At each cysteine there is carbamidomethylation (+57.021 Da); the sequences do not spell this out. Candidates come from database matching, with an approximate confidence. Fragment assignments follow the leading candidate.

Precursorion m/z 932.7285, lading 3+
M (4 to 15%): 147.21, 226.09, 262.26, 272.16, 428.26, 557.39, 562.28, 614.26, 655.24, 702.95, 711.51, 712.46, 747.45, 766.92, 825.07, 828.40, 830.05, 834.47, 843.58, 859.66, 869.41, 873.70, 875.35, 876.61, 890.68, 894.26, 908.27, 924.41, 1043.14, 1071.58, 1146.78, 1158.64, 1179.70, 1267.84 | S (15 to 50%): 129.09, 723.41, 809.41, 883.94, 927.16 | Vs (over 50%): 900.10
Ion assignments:
| m/z | ion |
|---|---|
| 147.21 | y1+ |
| 262.26 | y2+ |
| 562.28 | y6+ |
| 747.45 | y8+ |
| 834.47 | y9+ |
| 1146.78 | y12+ |
| 723.41 | y16++ |
| 1043.14 | y23++ |
| 1071.58 | y24++ |
| 272.16 | b2+ |
| 655.24 | b5+ |
| 869.41 | b18++ |
| 428.26 | b4-H3PO4+ |
| 557.39 | b5-H3PO4+ |
| 614.26 | b6-H3PO4+ |
| 711.51 | b7-H3PO4+ |
| 924.41 | b19-H2O++ |
| 129.09 | y1-H2O+ or a1+ |
| 809.41 | b7+ or y18++ |
| 900.10 | parent-H3PO4+++ |
| 927.16 | parent-H2O+++ |
Assignment: RDS[Phospho]SEGPPGSEGDGGGQSKPSNASGGVDK (55%); RDSS[Phospho]EGPPGSEGDGGGQSKPSNASGGVDK (45%)
Positional isomers that this scan does not fully resolve.
From protein: SNF-related serine/threonine-protein kinase (SNRK, Q9NRH2) | Protein positions: 567-595 | Measured neutral mass: 2795.164 Da

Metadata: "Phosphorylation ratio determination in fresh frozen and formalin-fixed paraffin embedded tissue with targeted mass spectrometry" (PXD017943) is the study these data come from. organism=Homo sapiens. Experimental condition: material: fresh frozen brain tissue; clinical group: glioblastoma multiforme. The mass spectrometer used for acquisition was Orbitrap Fusion Lumos. Fragments were measured at unit resolution, so match them within 0.5 m/z.